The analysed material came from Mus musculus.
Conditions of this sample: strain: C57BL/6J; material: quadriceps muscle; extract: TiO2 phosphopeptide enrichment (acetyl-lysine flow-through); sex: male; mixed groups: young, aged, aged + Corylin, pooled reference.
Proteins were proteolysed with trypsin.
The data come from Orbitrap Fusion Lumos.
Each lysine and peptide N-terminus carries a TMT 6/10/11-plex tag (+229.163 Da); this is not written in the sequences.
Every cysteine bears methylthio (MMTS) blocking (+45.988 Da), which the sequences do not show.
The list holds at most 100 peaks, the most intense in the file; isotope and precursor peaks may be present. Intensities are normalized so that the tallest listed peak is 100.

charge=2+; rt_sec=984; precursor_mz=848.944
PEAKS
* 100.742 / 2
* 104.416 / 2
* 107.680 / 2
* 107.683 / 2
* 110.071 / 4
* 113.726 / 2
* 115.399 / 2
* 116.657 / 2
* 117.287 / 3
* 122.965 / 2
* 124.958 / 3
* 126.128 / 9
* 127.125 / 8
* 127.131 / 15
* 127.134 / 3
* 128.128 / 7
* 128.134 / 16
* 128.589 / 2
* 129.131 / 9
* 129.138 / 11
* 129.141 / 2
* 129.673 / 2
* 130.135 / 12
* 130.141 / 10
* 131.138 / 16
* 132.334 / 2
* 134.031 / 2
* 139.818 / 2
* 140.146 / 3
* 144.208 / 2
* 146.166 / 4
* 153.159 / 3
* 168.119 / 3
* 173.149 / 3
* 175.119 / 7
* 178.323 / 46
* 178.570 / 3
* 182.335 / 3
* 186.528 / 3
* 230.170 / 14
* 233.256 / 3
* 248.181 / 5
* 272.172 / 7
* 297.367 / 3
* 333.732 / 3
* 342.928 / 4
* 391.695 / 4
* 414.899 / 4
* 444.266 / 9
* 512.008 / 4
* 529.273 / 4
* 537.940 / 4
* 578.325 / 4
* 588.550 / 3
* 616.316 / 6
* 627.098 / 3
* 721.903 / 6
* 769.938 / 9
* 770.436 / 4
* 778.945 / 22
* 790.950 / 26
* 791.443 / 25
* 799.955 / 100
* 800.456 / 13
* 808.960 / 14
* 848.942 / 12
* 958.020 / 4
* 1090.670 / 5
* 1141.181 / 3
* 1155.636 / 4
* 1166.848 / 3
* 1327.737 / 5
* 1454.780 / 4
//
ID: VDGDREKS[+79.9663]PR, probability 90%
Molecular formula: C62[13C]8H120N19[15N]2O25P; Backbone bonds with an ion: 4 of 9; Taxon: Mus musculus; Precursor neutral mass: 1695.873 Da
Peak labels: y1 at 175.119, y2 at 272.172, b2 at 444.266, b4 at 616.316, y8-H3PO4 at 1155.636, y8-H3PO4^2 at 578.325, b8-H3PO4 at 1327.737, precursor-H3PO4^2 at 799.955, precursor^2 at 848.942, whole tag at 230.170, reporter ion at 126.128, reporter ion at 127.125, reporter ion at 127.131, reporter ion at 127.134, reporter ion at 128.128, reporter ion at 128.134, reporter ion at 129.131, reporter ion at 129.138, reporter ion at 129.141, reporter ion at 130.135, reporter ion at 130.141, reporter ion at 131.138, precursor-H3PO4^2 13C at 800.456